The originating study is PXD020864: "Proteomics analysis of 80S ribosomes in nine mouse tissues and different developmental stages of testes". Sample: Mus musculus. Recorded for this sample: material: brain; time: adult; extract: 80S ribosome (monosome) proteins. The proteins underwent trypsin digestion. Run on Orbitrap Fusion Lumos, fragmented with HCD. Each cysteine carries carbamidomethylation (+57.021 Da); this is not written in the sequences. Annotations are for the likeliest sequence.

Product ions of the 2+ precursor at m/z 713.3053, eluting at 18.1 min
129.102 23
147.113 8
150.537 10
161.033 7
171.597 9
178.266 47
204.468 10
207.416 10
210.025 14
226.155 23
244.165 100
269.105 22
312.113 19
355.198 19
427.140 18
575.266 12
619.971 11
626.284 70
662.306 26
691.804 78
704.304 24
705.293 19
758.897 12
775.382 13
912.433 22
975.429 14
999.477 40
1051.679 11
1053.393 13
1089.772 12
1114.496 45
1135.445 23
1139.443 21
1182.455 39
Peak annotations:
129.102,y1-H2O
147.113,y1
226.155,y2-H2O
244.165,y2
312.113,b2
355.198,y3-H2O
427.140,b3
575.266,y5
626.284,y11++
662.306,y6
704.304,p-H2O++
775.382,y7
912.433,y8
999.477,y9
1053.393,b9
1114.496,y10
1182.455,b10
Possible identities: {"[+43.0058]-MHDSHLSSDEPK": "high, 85%"}
Formula: C57H88N18O23S | Theoretical neutral mass: 1424.5990 Da | Error: -2.1 ppm | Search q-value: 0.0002 | Protein: Excitatory amino acid transporter 2 (Slc1a2, P43006) | Protein positions: 18-29 | Taxon: Mus musculus | Residues whose order the peaks leave open: S8-D9